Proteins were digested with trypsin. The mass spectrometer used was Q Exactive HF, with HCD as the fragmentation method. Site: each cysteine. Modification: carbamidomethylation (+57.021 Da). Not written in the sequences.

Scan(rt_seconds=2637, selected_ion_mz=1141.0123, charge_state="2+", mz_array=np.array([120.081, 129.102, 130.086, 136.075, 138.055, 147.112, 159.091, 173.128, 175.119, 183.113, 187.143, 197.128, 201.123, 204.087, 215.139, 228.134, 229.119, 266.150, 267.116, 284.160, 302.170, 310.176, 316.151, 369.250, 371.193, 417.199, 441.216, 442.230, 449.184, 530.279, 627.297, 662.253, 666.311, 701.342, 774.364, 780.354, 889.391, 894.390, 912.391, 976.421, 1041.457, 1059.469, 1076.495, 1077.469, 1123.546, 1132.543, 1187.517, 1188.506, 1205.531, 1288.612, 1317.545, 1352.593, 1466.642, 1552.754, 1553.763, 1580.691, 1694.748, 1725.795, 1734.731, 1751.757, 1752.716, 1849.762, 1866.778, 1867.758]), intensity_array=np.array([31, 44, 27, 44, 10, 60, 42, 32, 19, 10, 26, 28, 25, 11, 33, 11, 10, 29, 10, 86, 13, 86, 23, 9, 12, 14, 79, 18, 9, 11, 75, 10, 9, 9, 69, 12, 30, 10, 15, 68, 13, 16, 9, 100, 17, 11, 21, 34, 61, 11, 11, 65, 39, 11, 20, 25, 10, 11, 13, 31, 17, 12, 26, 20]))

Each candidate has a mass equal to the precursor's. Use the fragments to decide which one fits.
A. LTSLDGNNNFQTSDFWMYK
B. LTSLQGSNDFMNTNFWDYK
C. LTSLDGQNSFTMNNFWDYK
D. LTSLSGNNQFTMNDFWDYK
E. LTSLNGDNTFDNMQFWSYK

A
Ion types: b and y; matched: 20 for A, 5 for B, 8 for C, 5 for D and 9 for E.

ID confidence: firm, 99%
Labelled peaks: imm. F at 120.081; y1-H2O at 129.102; y1-NH3 at 130.086; imm. Y at 136.075; y1 at 147.112; imm. W at 159.091; internal SL-CO at 173.128; internal SL-H2O at 183.113; a2 at 187.143; b2-H2O at 197.128; internal SL at 201.123; b2 at 215.139; internal LD at 229.119; b3-H2O at 284.160; b3 at 302.170; y2 at 310.176; internal SLD at 316.151; internal TSLD at 417.199; y3 at 441.216; internal DFW at 449.184; b5 at 530.279; y4 at 627.297; b7 at 701.342; y5 at 774.364; y6 at 889.391; b9-NH3 at 912.391; y7 at 976.421; b10-NH3 at 1059.469; b10 at 1076.495; y8 at 1077.469; b11-NH3 at 1187.517; y9-NH3 at 1188.506; y9 at 1205.531; y10 at 1352.593; y11 at 1466.642; y12 at 1580.691; y13 at 1694.748; y14-NH3 at 1734.731; y14 at 1751.757; y15-NH3 at 1849.762; y15 at 1866.778